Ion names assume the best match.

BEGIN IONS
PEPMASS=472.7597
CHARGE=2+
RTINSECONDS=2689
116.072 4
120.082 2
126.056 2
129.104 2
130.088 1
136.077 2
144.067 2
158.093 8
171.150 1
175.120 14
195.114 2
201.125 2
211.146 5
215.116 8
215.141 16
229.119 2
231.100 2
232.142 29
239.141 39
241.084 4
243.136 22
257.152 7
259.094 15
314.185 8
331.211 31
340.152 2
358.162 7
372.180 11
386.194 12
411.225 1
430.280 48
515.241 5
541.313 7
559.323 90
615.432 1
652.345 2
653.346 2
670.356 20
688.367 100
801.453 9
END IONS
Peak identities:
175.120: y1
232.142: y2
331.211: y3
430.280: y4
559.323: y5
688.367: y6
801.453: y7
144.067: b1
257.152: b2
386.194: b3
515.241: b4
158.093: y1-NH3
215.116: y2-NH3
314.185: y3-NH3
541.313: y5-H2O
670.356: y6-H2O
239.141: b2-H2O
116.072: a1
201.125: internal-EV-CO
215.141: internal-IE-CO
229.119: internal-EV
231.100: internal-EE-CO
241.084: internal-EE-H2O
243.136: internal-IE
259.094: internal-EE
340.152: internal-EEV-H2O
358.162: internal-EEV
372.180: internal-IEE
Sequences that fit:
- (+42.01)-TIEEVVGR (confidence 0.99)
Chemical formula: C40H69N11O15
Calculated mass: 943.4975 Da
Matched intensity: 96%
Cleavages seen: 7 of 7
Protein match: Aldehyde dehydrogenase, mitochondrial (ALDH2, P05091)
Protein positions: 429-436
Neutral mass: 943.505 Da

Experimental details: Sample species: Homo sapiens. Protease for the digest: trypsin. Ion dissociation was performed by HCD.